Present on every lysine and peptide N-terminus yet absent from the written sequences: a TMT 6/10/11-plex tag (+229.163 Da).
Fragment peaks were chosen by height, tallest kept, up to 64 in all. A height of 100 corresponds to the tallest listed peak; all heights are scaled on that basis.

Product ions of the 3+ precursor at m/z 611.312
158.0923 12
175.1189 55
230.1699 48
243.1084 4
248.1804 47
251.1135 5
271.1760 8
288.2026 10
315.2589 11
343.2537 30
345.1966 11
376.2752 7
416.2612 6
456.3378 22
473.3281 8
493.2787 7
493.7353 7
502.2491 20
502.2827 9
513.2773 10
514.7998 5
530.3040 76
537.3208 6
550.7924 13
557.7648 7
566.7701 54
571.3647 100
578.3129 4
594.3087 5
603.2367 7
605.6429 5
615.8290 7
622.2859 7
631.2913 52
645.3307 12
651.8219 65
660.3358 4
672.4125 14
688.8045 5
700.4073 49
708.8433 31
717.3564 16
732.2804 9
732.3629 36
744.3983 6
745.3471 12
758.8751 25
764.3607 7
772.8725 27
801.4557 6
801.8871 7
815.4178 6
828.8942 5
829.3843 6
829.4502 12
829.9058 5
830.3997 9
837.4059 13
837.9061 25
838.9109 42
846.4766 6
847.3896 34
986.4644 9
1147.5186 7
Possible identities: {"LLDEERDSDNQLR": "90%"}
PTMs: only the fixed ones
Matched intensity: 75%
Observed mass: 1830.914 Da
Order taken from the database: none
Fragment ions:
  175.1189 y1
  288.2026 y2
  416.2612 y3
  530.3040 y4
  645.3307 y5
  732.3629 y6
  847.3896 y7
  502.2491 y8²⁺
  566.7701 y9²⁺
  631.2913 y10²⁺
  688.8045 y11²⁺
  745.3471 y12²⁺
  343.2537 b1
  456.3378 b2
  571.3647 b3
  700.4073 b4
  829.4502 b5
  493.2787 b6²⁺
  550.7924 b7²⁺
  594.3087 b8²⁺
  651.8219 b9²⁺
  708.8433 b10²⁺
  772.8725 b11²⁺
  158.0923 y1-NH3
  271.1760 y2-NH3
  513.2773 y4-NH3
  829.3843 y7-H2O
  986.4644 y8-NH3
  493.7353 y8-NH3²⁺
  557.7648 y9-H2O²⁺
  622.2859 y10-H2O²⁺
  764.3607 b11-NH3²⁺
  315.2589 a1
  672.4125 a4
  801.4557 a5
  605.6429 precursor-NH3³⁺
  243.1084 NQ internal
  230.1699 cleaved tag

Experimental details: In terms of species, the sample is from Drosophila melanogaster. Cleaved with trypsin. Instrument: Orbitrap Fusion; fragmentation: HCD.